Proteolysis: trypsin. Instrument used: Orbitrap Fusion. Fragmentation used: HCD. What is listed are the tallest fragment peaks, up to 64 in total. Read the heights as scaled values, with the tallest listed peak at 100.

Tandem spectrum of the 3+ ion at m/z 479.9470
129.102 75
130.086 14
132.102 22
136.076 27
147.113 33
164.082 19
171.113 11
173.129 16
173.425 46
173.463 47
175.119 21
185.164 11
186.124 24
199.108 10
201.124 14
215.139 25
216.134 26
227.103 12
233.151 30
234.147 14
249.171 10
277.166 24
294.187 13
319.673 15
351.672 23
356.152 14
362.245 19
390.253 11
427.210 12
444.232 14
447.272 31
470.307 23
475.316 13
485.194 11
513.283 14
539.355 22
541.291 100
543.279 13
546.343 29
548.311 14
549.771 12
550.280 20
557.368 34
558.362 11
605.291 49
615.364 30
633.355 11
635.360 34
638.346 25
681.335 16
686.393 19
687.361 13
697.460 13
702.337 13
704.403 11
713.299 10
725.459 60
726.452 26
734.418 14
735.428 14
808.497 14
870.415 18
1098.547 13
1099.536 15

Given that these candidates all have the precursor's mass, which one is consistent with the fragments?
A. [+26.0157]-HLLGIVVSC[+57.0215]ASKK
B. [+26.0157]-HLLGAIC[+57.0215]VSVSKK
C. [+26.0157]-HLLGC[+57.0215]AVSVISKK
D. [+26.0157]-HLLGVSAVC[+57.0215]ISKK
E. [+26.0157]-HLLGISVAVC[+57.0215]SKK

D, namely [+26.0157]-HLLGVSAVC[+57.0215]ISKK. Matching b and y ions: 6 for A, 6 for B, 7 for C, 11 for D and 6 for E.

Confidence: 85%
Assigned peaks: 129.102 = y1-H2O; 130.086 = y1-NH3; 147.113 = y1; 164.082 = b1; 249.171 = a2; 277.166 = b2; 362.245 = y3; 390.253 = b3; 447.272 = b4; 475.316 = y4; 546.343 = b5; 615.364 = b6-H2O; 635.360 = y5; 686.393 = b7-H2O; 704.403 = b7; 734.418 = y6